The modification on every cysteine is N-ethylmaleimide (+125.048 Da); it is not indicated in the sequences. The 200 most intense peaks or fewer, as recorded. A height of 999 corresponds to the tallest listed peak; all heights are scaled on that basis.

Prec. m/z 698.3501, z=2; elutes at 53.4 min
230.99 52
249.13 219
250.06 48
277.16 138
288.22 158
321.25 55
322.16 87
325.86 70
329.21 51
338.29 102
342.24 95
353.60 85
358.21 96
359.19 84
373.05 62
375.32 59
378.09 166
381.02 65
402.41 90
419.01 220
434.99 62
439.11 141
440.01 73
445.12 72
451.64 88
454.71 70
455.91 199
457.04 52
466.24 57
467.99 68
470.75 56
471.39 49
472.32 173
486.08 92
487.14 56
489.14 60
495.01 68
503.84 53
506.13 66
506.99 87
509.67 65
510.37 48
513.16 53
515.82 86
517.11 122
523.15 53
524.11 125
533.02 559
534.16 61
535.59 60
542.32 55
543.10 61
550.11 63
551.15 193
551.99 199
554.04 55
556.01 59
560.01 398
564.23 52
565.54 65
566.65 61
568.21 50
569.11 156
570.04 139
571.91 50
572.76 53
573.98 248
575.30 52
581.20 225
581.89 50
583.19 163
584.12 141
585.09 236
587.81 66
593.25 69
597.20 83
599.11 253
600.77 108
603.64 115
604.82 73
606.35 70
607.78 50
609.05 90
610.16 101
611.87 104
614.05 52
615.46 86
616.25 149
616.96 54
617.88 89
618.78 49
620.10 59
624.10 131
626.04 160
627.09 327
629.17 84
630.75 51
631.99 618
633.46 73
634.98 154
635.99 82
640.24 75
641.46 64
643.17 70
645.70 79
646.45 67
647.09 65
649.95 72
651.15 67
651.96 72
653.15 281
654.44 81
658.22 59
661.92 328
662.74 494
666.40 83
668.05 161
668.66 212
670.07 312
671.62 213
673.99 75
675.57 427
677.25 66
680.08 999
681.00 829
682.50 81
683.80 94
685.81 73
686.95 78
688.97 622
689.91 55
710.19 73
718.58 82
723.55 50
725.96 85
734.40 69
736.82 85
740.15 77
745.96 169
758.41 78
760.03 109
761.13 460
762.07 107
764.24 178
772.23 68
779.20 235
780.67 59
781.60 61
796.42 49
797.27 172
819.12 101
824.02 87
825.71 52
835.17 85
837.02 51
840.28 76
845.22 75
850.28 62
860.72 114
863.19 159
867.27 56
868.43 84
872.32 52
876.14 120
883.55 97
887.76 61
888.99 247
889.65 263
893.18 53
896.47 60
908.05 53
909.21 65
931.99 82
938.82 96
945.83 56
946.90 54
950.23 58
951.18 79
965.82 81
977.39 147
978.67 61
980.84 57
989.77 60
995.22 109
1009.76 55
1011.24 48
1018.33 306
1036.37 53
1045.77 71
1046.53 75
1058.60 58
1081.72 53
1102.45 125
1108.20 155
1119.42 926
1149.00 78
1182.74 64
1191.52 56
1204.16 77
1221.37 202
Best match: YLTEQEVNMLR
Estimated confidence: 99%
Next best: n/a
Error: -0.5 ppm; Explained intensity: 23%; Bond coverage: 9 of 10; Residues whose order the peaks leave open: Y1-L2
Peak identities:
b3+: 378.09
y3+: 419.01
b4+: 506.99
y4+: 533.02
y4+ isotope: 534.16
y9++: 560.01
y5+: 631.99
b5+: 634.98
b5+ isotope: 635.99
precursor-H2O++: 688.97
y6+: 761.13
y6+ isotope: 762.07
b6+: 764.24
b7-H2O+: 845.22
b7+: 863.19
b8+: 977.39
y8+: 1018.33
b9+: 1108.20
y9+: 1119.42
b10+: 1221.37

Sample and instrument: Proteins were cut into peptides with trypsin. Fragmentation by CID; spectra measured on Orbitrap Fusion Lumos. Expect fragment mass errors of up to 0.5 m/z.